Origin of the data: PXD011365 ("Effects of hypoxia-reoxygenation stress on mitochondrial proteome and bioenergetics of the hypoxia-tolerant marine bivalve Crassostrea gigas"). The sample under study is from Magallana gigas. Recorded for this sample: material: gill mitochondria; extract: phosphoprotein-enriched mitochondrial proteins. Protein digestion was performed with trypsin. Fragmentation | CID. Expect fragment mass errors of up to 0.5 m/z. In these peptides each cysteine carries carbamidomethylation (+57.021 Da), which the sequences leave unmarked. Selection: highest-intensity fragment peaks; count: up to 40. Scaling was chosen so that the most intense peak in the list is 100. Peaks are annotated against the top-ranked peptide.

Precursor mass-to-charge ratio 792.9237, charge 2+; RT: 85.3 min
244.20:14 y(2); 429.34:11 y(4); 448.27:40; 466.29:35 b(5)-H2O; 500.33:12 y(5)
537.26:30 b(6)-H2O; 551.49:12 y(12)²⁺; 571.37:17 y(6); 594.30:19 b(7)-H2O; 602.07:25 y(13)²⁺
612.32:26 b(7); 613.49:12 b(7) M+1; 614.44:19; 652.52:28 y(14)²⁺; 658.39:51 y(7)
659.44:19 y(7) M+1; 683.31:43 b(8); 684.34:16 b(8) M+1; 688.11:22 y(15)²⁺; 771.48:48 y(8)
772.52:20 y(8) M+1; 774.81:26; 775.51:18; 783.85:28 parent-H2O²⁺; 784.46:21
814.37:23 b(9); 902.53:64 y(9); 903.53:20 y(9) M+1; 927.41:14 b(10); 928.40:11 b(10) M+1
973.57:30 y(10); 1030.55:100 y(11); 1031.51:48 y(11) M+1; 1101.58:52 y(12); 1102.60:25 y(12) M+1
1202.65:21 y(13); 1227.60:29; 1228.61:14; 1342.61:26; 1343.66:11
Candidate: [Gln->pyro-Glu]-QVATTAGAMLSAAGKPK, high, 99%
Modifications: cyclisation to pyroglutamate on the N-terminus | Theoretical neutral mass: 1583.8341 Da | Intensity explained: 81% | Observed mass: 1583.833 Da